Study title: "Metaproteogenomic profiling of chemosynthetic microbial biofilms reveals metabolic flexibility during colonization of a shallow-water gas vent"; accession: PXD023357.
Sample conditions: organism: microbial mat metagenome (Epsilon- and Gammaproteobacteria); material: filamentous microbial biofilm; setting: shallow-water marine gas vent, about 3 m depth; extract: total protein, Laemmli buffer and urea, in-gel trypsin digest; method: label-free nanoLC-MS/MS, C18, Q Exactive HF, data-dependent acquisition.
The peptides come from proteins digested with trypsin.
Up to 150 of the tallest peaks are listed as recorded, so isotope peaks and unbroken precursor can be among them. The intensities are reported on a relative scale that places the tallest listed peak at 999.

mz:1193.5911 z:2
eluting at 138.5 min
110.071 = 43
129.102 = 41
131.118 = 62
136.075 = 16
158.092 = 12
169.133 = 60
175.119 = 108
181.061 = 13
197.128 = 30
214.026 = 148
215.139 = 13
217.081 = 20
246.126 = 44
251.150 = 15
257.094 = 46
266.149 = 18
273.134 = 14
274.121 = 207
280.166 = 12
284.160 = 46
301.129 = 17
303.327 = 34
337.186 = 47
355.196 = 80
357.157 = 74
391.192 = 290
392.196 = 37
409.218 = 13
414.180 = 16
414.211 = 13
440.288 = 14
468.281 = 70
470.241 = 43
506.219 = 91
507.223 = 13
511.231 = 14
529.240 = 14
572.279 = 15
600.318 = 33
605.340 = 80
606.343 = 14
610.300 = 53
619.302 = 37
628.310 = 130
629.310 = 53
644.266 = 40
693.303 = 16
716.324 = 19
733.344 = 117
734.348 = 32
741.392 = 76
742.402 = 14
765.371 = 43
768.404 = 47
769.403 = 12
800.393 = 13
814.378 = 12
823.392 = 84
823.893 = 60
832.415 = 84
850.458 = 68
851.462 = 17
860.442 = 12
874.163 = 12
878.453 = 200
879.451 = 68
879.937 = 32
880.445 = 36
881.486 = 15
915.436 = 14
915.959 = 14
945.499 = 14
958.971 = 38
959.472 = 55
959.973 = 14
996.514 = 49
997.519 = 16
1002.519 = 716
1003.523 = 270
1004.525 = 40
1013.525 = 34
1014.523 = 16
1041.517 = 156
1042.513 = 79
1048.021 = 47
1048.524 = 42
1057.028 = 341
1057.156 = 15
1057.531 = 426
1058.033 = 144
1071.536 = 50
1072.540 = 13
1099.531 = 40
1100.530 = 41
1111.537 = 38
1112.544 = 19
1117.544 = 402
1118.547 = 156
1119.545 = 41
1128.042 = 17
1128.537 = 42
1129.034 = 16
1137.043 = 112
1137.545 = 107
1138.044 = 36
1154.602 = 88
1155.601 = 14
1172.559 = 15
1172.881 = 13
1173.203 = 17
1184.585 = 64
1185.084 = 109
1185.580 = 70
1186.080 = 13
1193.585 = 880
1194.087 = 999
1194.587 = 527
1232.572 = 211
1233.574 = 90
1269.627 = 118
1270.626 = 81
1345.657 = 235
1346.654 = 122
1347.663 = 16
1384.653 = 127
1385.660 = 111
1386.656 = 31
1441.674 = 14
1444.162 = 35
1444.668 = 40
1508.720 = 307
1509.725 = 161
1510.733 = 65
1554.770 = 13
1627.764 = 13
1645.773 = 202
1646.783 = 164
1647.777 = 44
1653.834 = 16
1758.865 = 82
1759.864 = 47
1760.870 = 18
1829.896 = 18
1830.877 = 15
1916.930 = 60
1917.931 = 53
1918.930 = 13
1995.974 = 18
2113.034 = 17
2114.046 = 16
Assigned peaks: 175.12: y1 +R, 391.19: y3 +SE, 506.22: y4 +D, 619.30: y5 +I, 733.34: y6 +N, 832.42: y7 +V, 945.50: y8 +I, 1002.52: y9 +G, 1117.54: y10 +N(+0.98), 1232.57: y11 +D, 1345.66: y12 +L, 1508.72: y13 +Y, 1645.77: y14 +H, 823.39: y14++, 1758.87: y15 +L, 879.94: y15++, 1829.90: y16 +A, 1916.93: y17 +S, 958.97: y17++, 2113.03: y19 +PV, 1057.03: y19++, 1137.04: y20++ +C(+57.02), 274.12: b2 +IC(+57.02), 470.24: b4 +PV, 628.31: b6 +SA, 741.39: b7 +L, 878.45: b8 +H, 1041.52: b9 +Y, 1154.60: b10 +L, 1269.63: b11 +D, 1384.65: b12 +N(+0.98), 1441.67: b13 +G, 1554.77: b14 +I, 1653.83: b15 +V, 1995.97: b18 +NID, 158.09: y1-NH3, 716.32: y6-NH3, 1099.53: y10-H2O, 1627.76: y14-H2O, 1048.02: y19-H2O++, 1128.04: y20-H2O++, 1128.54: y20-NH3++, 610.30: b6-H2O, 860.44: b8-H2O, 246.13: a2, 600.32: a6, 850.46: a8, 1013.53: a9, 1184.59: precursor-H2O++, 1193.59: precursor++, 169.13: internal PV-CO, 197.13: internal PV, 217.08: internal SE, 251.15: internal LH, 266.15: internal PVS-H2O, 273.13: internal HY-CO, 284.16: internal PVS, 301.13: internal HY, 355.20: internal PVSA, 357.16: internal C(+57.02)PV, 409.22: internal SALH, 414.21: internal LHY, 440.29: internal IVNI, 468.28: internal PVSAL, 529.24: internal HYLD, 605.34: internal PVSALH, 110.07: imm. H, 136.08: imm. Y, 392.20: y3 iso1, 507.22: y4 iso1, 606.34: internal PVSALH iso1, 629.31: b6 iso1, 734.35: y6 iso1, 742.40: b7 iso1, 823.89: y14++ iso1, 851.46: a8 iso1, 879.45: b8 iso1, 880.45: y15++ iso1, 959.47: y17++ iso1, 959.97: y17++ iso2, 1003.52: y9 iso1, 1004.53: y9 iso2, 1014.52: a9 iso1, 1042.51: b9 iso1, 1048.52: y19-H2O++ iso1, 1057.53: y19++ iso1, 1058.03: y19++ iso2, 1100.53: y10-H2O iso1, 1118.55: y10 iso1, 1119.55: y10 iso2, 1129.03: y20-NH3++ iso1, 1137.55: y20++ iso1, 1138.04: y20++ iso2, 1155.60: b10 iso1, 1185.08: precursor-H2O++ iso1, 1185.58: precursor-H2O++ iso2, 1186.08: precursor-H2O++ iso3, 1194.09: precursor++ iso1, 1194.59: precursor++ iso2, 1233.57: y11 iso1, 1270.63: b11 iso1, 1346.65: y12 iso1, 1347.66: y12 iso2, 1385.66: b12 iso1, 1386.66: b12 iso2, 1509.73: y13 iso1, 1510.73: y13 iso2, 1646.78: y14 iso1, 1647.78: y14 iso2, 1759.86: y15 iso1, 1760.87: y15 iso2, 1917.93: y17 iso1, 1918.93: y17 iso2, 2114.05: y19 iso1
Ranked matches:
- IC(+57.02)PVSALHYLDN(+0.98)GIVNIDSER [99%]
PTMs: carbamidomethylation on C2 and deamidation on N12
Matched intensity: 92%
Observed mass: 2385.168 Da
Order taken from the database: P3-V4, S19-E20